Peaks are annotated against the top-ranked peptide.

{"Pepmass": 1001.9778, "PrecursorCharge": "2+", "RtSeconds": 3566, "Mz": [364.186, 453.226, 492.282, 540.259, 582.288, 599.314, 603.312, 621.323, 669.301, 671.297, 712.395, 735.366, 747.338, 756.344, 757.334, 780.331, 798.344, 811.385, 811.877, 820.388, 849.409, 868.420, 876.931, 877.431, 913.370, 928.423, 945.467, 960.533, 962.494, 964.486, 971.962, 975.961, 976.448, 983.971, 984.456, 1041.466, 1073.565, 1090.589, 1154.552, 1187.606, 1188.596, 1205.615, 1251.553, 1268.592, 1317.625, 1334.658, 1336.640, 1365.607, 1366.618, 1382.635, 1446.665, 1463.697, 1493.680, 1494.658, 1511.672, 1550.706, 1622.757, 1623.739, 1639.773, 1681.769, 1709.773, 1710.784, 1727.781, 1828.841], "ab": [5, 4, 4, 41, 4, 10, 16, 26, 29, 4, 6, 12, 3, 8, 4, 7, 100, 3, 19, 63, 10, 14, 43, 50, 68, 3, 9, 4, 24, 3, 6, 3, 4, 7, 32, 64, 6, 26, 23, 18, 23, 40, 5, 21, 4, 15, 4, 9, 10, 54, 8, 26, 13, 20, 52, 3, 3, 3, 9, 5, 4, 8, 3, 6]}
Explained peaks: 453.226 is y3; 540.259 is y4; 669.301 is y5; 798.344 is y6; 913.370 is y7; 1041.466 is y8; 1154.552 is y9; 1268.592 is y10; 1382.635 is y11; 1511.672 is y12; 756.344 is y12++; 1639.773 is y13; 820.388 is y13++; 876.931 is y14++; 364.186 is b3; 492.282 is b4; 621.323 is b5; 735.366 is b6; 849.409 is b7; 962.494 is b8; 1090.589 is b9; 1205.615 is b10; 603.312 is b10++; 1334.658 is b11; 1463.697 is b12; 1681.769 is b14; 1828.841 is b15; 780.331 is y6-H2O; 1365.607 is y11-NH3; 1493.680 is y12-H2O; 1494.658 is y12-NH3; 747.338 is y12-H2O++; 1622.757 is y13-NH3; 811.385 is y13-H2O++; 811.877 is y13-NH3++; 868.420 is y14-NH3++; 945.467 is b8-NH3; 1073.565 is b9-NH3; 1187.606 is b10-H2O; 1188.596 is b10-NH3; 1317.625 is b11-NH3; 1446.665 is b12-NH3; 877.431 is y14++ isotope; 1366.618 is y11-NH3 isotope
Match: SYIKENNIKDEESMFR, 0.99
Modified residues: none | Molecular formula: C86H135N23O30S | Calculated mass: 2001.9466 Da | Error: -2.8 ppm | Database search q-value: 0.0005 | Observed mass: 2001.941 Da

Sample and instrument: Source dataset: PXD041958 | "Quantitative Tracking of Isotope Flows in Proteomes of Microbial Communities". The sample: organism: acid mine drainage microbial community; material: biofilm; time: time point 0; setting: laboratory bioreactor, 40 °C, aerobic. The enzyme used for digestion was trypsin. Measured on LTQ Orbitrap Velos (CID).